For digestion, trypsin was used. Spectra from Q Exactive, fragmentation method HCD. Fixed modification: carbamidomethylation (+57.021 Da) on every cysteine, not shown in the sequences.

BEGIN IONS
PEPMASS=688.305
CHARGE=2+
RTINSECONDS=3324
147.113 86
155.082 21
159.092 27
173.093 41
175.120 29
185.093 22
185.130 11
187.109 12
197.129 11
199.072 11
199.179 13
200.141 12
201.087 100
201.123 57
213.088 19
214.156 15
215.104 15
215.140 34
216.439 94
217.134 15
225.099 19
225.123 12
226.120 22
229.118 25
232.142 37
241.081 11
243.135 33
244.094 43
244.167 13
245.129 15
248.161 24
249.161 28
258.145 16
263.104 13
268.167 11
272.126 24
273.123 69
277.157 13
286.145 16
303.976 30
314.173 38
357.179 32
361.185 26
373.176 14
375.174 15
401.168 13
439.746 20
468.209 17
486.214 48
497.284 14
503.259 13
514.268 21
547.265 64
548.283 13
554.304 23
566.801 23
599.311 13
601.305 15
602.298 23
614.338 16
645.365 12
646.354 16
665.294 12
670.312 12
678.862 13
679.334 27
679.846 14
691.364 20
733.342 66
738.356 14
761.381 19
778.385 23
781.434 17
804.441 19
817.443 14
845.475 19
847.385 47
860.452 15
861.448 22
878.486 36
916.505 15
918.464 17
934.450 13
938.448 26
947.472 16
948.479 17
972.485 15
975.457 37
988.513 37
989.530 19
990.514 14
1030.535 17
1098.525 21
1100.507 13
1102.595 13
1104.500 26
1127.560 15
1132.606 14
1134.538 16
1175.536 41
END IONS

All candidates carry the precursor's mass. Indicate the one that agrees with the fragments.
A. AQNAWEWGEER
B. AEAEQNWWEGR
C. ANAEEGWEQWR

Pick B, AEAEQNWWEGR.

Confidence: 99%
Matched peaks:
immonium W 159.092
a(2) 173.093
y(1) 175.120
b(2) 201.087
y(2) 232.142
b(3) 272.126
y(3) 361.185
a(4) 373.176
b(4) 401.168
y(4) 547.265
y(5) 733.342
y(6) 847.385
y(7) 975.457
y(8) 1104.500
y(9) 1175.536